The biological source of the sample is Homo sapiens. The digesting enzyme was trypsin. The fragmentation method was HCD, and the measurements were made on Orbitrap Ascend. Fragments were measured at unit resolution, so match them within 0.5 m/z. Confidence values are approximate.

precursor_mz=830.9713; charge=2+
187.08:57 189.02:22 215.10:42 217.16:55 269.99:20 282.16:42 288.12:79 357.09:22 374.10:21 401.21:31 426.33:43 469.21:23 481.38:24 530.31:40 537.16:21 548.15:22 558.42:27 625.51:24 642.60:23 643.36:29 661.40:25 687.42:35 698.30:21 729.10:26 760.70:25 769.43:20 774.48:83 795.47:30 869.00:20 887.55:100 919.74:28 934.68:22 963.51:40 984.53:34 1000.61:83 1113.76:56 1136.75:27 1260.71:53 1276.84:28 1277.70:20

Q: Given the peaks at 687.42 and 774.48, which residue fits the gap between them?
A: The separation is 87.06, consistent with serine (S) at residue mass 87.03.

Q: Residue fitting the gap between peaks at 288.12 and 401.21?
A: That is a gap of 113.09, so it matches leucine or isoleucine (L/I) (residue mass 113.08).

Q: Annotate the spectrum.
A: y8 = 887.55 | y7 = 774.48 | y9 = 1000.61 | b3 = 288.12 | y10 = 1113.76 | b2 = 217.16 | y11 = 1260.71 | y4 = 426.33 | b5-H2O = 530.31 | y6 = 687.42 | b4 = 401.21 | b6-H2O = 643.36 | b6 = 661.40 | a2 = 189.02 | b3-H2O = 269.99

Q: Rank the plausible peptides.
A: SEALFLLLSNFTGLK[+8.0142]
Certainty: 0.99
Lower-ranked matches: nothing close